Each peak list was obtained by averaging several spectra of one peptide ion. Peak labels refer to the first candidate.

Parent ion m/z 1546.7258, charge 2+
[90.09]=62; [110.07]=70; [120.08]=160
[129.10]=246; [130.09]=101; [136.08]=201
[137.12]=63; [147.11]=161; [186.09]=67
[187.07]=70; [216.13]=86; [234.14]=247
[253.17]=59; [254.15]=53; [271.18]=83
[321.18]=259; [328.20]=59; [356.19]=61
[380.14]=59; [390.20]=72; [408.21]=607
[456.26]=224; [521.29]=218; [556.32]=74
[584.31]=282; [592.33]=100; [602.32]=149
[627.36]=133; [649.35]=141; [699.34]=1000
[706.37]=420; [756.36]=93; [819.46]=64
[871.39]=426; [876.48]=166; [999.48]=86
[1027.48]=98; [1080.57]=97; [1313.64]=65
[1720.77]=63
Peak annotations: 147.11: y1+, 234.14: y2+, 321.18: y3+, 408.21: y4+, 521.29: y5+, 592.33: y6+, 649.35: y7+, 706.37: y8+, 819.46: y9+, 876.48: y10+, 1080.57: y12+, 187.07: b2+, 456.26: b4+, 584.31: b5+, 699.34: b6+, 756.36: b7+, 871.39: b8+, 1027.48: b10+, 1720.77: b17+, 129.10: y1-H2O+, 130.09: y1-NH3+, 216.13: y2-H2O+, 390.20: y4-H2O+, 556.32: a5+, 999.48: a10+, 186.09: int. GGA, 380.14: int. TYD, 120.08: imm(F), 136.08: imm(Y)
Putative peptide: DALRQN[Deamidated]GDGVGGSITYDYEGFGIGGAISSSK, 0.99
PTMs: deamidation on N6 | Bonds covered: 19 of 30 | Source protein: Outer membrane porin C (ompC, P06996) | Protein's organism: Escherichia coli | Stretches of unproven order: D1-A2, L3-R4, G9-V10, G11-D17, Y18-E19, G20-F21

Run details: The material is from Escherichia coli. Tandem mass spectra were obtained by HCD.